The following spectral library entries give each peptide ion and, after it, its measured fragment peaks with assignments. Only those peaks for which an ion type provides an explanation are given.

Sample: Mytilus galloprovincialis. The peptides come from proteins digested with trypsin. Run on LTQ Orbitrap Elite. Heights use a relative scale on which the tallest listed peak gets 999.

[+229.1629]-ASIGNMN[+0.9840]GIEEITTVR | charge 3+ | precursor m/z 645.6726
- (102.05 145) = immonium E
- (104.05 170) = immonium M
- (158.09 108) = y1-NH3
- (172.07 86) = int GN
- (173.13 93) = int SI-CO
- (175.12 410) = y1
- (201.12 89) = int SI
- (215.14 125) = int IT
- (230.17 498) = cleaved tag
- (231.10 83) = int EE-CO
- (258.14 73) = int SIG
- (259.09 142) = int EE
- (273.21 77) = a1
- (274.19 74) = y2
- (301.21 178) = b1
- (375.23 101) = y3
- (388.24 504) = b2
- (473.33 181) = a3
- (476.28 420) = y4
- (483.31 65) = b3-H2O
- (501.32 267) = b3
- (558.34 688) = b4
- (589.37 173) = y5
- (672.39 999) = b5
- (718.41 350) = y6
- (803.42 253) = b6
- (847.45 601) = y7
- (918.45 92) = b7
- (975.48 328) = b8
- (1132.58 163) = y10
Posterior probability: 0.99

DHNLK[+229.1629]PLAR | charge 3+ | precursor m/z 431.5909
- (110.07 691) = immonium H
- (158.09 87) = y1-NH3
- (175.12 392) = y1
- (225.10 430) = a2
- (230.17 999) = cleaved tag
- (235.08 190) = b2-H2O
- (246.16 68) = y2
- (253.09 750) = b2
- (282.18 48) = int PLA
- (349.13 82) = b3-H2O
- (367.14 160) = b3
- (439.27 152) = y4-NH3
- (456.29 461) = y4
- (585.39 136) = int NLK[+229.1629]
- (813.55 167) = y5
- (926.63 168) = y6
- (1040.68 341) = y7
Posterior probability: 0.90

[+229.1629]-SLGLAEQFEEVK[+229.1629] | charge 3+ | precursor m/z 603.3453
- (101.07 122) = immonium Q
- (102.05 300) = immonium E
- (120.08 658) = immonium F
- (201.09 87) = int AE
- (230.17 510) = cleaved tag
- (249.12 56) = int FE-CO
- (277.12 76) = int FE
- (317.20 88) = b1
- (376.28 987) = y1
- (430.29 112) = b2
- (475.34 448) = y2
- (487.31 903) = b3
- (572.40 436) = a4
- (600.39 999) = b4
- (643.43 109) = a5
- (671.43 884) = b5
- (715.42 78) = y4-H2O
- (733.43 491) = y4
- (772.47 199) = a6
- (800.47 698) = b6
- (880.50 123) = y5
- (900.53 102) = a7
- (928.52 316) = b7
Posterior probability: 0.99

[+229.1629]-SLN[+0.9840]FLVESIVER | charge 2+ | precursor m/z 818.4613
- (158.09 75) = y1-NH3
- (175.12 433) = y1
- (201.12 100) = int SI
- (213.16 89) = int LV
- (217.08 62) = int ES
- (229.12 125) = int LN[+0.9840]
- (230.17 490) = cleaved tag
- (233.17 72) = int FL-CO
- (235.11 53) = int N[+0.9840]F-CO
- (261.16 102) = int FL
- (263.10 76) = int N[+0.9840]F
- (289.21 215) = a1
- (298.14 57) = int VES-H2O
- (304.16 60) = y2
- (316.15 70) = int VES
- (317.20 303) = b1
- (376.19 57) = int LN[+0.9840]F
- (386.21 66) = y3-NH3
- (402.29 54) = a2
- (403.23 83) = y3
- (430.29 136) = b2
- (489.27 46) = int LN[+0.9840]FL
- (545.31 680) = b3
- (603.35 240) = y5
- (692.38 360) = b4
- (805.46 360) = b5
- (904.53 125) = b6
- (1033.58 111) = b7
- (1091.61 999) = y9
- (1120.61 100) = b8
- (1189.62 69) = y10-NH3
- (1206.64 220) = y10
Posterior probability: 0.99

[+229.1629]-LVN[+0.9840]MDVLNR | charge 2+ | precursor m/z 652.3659
- (112.09 56) = immonium R-NH3
- (158.09 74) = y1-NH3
- (175.12 620) = y1
- (185.16 86) = int VL-CO
- (187.11 58) = int VN[+0.9840]-CO
- (213.16 55) = int VL
- (215.10 56) = int VN[+0.9840]
- (228.13 48) = int LN
- (230.17 999) = cleaved tag
- (247.08 131) = int N[+0.9840]M
- (272.14 246) = y2-NH3
- (289.16 98) = y2
- (315.26 368) = a1
- (328.19 40) = int DVL
- (343.25 496) = b1
- (346.14 115) = int VN[+0.9840]M
- (362.10 325) = int N[+0.9840]MD
- (385.22 101) = y3-NH3
- (402.25 84) = y3
- (414.33 49) = a2
- (442.32 218) = b2
- (461.17 226) = int VN[+0.9840]MD
- (484.29 60) = y4-NH3
- (501.31 700) = y4
- (557.35 547) = b3
- (599.32 60) = y5-NH3
- (616.34 51) = y5
- (688.39 155) = b4
- (747.38 998) = y6
- (803.42 860) = b5
- (845.38 161) = y7-NH3
- (862.41 508) = y7
- (874.49 72) = a6
- (902.49 120) = b6
- (944.45 56) = y8-NH3
- (961.48 121) = y8
Posterior probability: 0.99